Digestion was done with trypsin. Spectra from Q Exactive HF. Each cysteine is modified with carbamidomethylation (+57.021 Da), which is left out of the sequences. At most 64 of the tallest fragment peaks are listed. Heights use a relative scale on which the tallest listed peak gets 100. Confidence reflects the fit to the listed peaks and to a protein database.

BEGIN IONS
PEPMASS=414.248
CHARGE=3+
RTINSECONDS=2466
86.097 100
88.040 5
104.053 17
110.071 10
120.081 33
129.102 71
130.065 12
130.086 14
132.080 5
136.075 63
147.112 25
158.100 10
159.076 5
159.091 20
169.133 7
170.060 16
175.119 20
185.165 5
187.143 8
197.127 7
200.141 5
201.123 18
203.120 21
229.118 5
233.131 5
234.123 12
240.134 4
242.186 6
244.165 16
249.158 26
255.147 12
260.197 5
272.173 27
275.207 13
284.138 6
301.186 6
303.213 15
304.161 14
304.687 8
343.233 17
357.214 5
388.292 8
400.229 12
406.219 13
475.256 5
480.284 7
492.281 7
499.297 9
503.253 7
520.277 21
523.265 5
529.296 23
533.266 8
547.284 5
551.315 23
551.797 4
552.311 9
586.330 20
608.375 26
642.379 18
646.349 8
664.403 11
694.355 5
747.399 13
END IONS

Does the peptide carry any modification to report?
Nope.

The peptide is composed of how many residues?
Number of residues: 10.

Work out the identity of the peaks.
147.112 y1, 275.207 y2, 388.292 y3, 608.375 y5, 242.186 b2, 357.214 b3, 520.277 b4, 129.102 y1-H2O, 130.086 y1-NH3, 503.253 b4-NH3, 475.256 b8-NH3^2+, 492.281 a4, 86.097 imm L/I, 88.040 imm D, 136.075 imm Y

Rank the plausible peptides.
KIDYLGYIKK
Estimated probability: 99%

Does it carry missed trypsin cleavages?
2 found, after K1 and K9.